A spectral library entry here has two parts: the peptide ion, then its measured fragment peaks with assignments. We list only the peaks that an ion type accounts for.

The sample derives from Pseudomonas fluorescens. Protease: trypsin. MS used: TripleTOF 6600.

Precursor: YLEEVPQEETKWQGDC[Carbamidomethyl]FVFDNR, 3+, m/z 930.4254
86.097	24	imm(L/I)
136.076	38	imm(Y)
249.163	47	a2
259.092	18	internal EE
277.155	32	b2
289.162	42	y2
358.164	12	internal EEV
535.241	71	b4
551.257	16	y4
606.314	35	a5
634.311	117	b5
713.342	17	b6-H2O
957.425	31	y7
1069.977	15	y17-NH3++
1128.022	18	y18++
1129.480	113	y9
1240.516	16	y10-NH3
1257.547	60	y10
1443.619	79	y11
1571.710	23	y12
2155.955	999	y17
2384.099	26	y19
2513.109	34	y20
Certainty: firm, 99%